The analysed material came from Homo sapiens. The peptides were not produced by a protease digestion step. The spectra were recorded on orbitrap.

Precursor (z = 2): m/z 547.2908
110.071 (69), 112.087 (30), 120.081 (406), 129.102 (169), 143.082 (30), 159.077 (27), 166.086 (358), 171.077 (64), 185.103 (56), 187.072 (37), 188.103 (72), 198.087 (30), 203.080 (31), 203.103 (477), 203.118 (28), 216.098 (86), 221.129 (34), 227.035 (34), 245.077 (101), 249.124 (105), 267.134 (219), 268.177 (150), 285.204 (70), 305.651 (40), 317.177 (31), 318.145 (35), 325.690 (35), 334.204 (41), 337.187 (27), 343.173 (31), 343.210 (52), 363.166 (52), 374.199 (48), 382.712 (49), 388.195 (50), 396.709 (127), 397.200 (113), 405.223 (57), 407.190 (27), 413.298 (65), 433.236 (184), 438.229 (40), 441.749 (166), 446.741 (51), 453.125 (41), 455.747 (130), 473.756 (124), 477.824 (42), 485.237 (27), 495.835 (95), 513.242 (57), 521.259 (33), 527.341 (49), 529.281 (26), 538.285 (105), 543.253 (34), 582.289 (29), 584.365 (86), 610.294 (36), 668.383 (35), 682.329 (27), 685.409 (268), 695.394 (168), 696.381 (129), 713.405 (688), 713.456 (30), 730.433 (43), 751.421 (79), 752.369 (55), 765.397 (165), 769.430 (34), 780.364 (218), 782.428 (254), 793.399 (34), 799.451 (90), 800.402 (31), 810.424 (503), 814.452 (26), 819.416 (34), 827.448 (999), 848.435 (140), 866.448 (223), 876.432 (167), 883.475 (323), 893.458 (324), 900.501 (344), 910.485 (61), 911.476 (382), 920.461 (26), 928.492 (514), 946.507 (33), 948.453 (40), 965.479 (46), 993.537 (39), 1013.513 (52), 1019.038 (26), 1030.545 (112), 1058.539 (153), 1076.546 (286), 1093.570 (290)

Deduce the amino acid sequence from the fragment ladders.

The precursor at m/z 547.2908 with charge 2+ has a neutral mass of 1092.567 Da.

Reading from the C-terminal end, the y series starts at water plus a proton (19.018):
y1 166.086: +147.068 = F
y2 267.134: +101.048 = T
y? 965.479: +698.345 = a gap (residues unknown)
How far from the last y ion to MH+? 128.10 = K

The b series is read from the N-terminus and starts from a proton (1.007):
b2 285.204: +284.197 = possibly K + R (order not shown)
b3 413.298: +128.094 = K
b4 527.341: +114.043 = N
b5 584.365: +57.024 = G
b6 713.405: +129.040 = E
b7 827.448: +114.043 = N
b8 928.492: +101.044 = T
Gap from the last b ion to MH+ - H2O: 147.07 = F

Between the cleavages of b 285.204 and y 965.479, by the precursor mass: 156.10 = R

Match: KRKNGENTF, calculated mass 1092.568 Da.

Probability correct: 99%
What each peak is:
166.086 → y1
267.134 → y2
965.479 → y8
285.204 → b2
413.298 → b3
527.341 → b4
584.365 → b5
713.405 → b6
827.448 → b7
928.492 → b8
249.124 → y2-H2O
363.166 → y3-H2O
948.453 → y8-NH3
268.177 → b2-NH3
695.394 → b6-H2O
696.381 → b6-NH3
810.424 → b7-NH3
405.223 → b7-H2O++
910.485 → b8-H2O
911.476 → b8-NH3
455.747 → b8-H2O++
685.409 → a6
799.451 → a7
900.501 → a8
538.285 → precursor-H2O++
1093.570 → precursor
159.077 → int GE-CO
187.072 → int GE
188.103 → int NT-CO
198.087 → int NT-H2O
216.098 → int NT
112.087 → imm R-NH3
120.081 → imm F